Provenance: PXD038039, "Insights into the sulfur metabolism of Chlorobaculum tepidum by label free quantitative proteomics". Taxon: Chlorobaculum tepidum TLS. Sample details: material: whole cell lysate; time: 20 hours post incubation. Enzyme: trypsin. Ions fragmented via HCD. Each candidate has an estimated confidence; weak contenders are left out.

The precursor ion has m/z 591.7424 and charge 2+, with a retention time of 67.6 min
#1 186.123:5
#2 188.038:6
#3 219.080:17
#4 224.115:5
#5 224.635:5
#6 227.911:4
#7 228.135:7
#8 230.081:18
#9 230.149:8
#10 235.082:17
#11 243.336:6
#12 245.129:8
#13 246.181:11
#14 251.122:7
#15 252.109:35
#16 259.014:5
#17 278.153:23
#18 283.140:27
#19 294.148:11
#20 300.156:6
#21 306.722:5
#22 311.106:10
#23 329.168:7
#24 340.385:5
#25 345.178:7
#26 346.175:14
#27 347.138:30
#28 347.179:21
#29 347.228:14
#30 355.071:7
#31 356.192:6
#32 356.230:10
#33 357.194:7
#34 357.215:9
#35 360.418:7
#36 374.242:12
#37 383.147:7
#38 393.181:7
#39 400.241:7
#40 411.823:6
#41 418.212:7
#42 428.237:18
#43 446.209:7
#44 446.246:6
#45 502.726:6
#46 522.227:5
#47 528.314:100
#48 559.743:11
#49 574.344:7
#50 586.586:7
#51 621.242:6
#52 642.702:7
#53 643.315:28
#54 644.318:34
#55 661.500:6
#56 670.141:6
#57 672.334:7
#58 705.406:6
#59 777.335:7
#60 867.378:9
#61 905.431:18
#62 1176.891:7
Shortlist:
  NHMM[Oxidation]M[Oxidation]IDMK (confidence 75%)
  NHM[Oxidation]M[Oxidation]MIDMK (confidence 5%)
Localization is not certain.
Measured neutral mass: 1181.470 Da
Ions assigned, assuming the first: 278.153 y2 | 393.181 y3 | 252.109 b2 | 383.147 b3 | 867.378 y7-CH4SO | 235.082 b2-NH3 | 224.115 a2 | 559.743 precursor-CH4SO++